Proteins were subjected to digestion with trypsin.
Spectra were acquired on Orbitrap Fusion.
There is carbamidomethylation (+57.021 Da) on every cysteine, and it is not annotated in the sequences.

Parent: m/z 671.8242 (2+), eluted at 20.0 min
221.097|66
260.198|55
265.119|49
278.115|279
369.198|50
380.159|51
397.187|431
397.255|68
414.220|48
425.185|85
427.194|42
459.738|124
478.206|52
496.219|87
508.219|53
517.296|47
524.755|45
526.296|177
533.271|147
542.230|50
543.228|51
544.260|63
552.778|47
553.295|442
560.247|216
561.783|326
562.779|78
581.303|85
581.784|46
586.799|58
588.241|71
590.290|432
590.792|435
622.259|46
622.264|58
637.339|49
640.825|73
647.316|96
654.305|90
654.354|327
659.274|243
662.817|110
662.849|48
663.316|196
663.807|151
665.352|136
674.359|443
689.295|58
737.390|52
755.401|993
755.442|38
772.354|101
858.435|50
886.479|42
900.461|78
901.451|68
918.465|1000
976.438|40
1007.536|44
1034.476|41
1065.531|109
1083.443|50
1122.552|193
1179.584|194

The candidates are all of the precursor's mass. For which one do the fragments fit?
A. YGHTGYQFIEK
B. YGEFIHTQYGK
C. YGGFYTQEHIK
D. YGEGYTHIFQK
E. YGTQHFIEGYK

C

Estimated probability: 0.99
Ions assigned: 260.198 [y2+] | 265.119 [internal YT] | 278.115 [b3+] | 369.198 [y6-H2O++] | 397.187 [a4+] | 397.255 [y3+] | 425.185 [b4+] | 459.738 [y7++] | 496.219 [internal TQEH] | 524.755 [y8-NH3++] | 526.296 [y4+] | 533.271 [y8++] | 542.230 [b9++] | 552.778 [y9-H2O++] | 560.247 [a5+] | 561.783 [y9++] | 581.784 [y10-NH3++] | 588.241 [b5+] | 590.290 [y10++] | 590.792 [y10++ 13C] | 637.339 [y5-NH3+] | 654.354 [y5+] | 662.817 [p-H2O++] | 663.316 [p-NH3++] | 689.295 [b6+] | 737.390 [y6-H2O+] | 755.401 [y6+] | 900.461 [y7-H2O+] | 901.451 [y7-NH3+] | 918.465 [y7+] | 1065.531 [y8+] | 1083.443 [b9+] | 1122.552 [y9+] | 1179.584 [y10+]